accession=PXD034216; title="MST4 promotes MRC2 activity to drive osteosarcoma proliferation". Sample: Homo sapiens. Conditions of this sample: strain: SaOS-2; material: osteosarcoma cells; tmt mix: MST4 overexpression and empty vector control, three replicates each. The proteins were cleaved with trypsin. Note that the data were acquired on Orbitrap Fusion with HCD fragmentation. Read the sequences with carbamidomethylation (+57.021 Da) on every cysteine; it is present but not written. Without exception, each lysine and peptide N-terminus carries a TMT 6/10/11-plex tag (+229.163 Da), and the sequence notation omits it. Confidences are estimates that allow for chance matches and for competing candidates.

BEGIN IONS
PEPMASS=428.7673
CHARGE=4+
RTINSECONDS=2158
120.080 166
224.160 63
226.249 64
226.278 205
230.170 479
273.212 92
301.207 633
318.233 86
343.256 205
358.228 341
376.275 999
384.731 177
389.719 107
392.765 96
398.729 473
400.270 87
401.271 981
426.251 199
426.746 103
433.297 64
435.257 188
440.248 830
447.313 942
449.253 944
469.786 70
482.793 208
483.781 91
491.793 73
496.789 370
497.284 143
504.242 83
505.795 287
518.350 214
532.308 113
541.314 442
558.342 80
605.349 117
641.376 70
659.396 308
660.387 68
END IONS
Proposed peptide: AVTGTHTLALAAK, 0.99
Elemental formula: C71[13C]8H136N18[15N]2O21
Bonds covered: 10 of 12
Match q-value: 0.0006
Protein match: Translation initiation factor eIF2B subunit beta (EIF2B2, P49770)
Measured neutral mass: 1711.040 Da
Labelled peaks:
224.160	y2²⁺
230.170	tag ion
273.212	a1
301.207	b1
376.275	y1
389.719	b6-H2O²⁺
398.729	b6²⁺
440.248	b7-H2O²⁺
447.313	y2
449.253	b7²⁺
496.789	b8-H2O²⁺
505.795	b8²⁺
518.350	y3
532.308	b9-H2O²⁺
541.314	b9²⁺
558.342	b4
641.376	b5-H2O
659.396	b5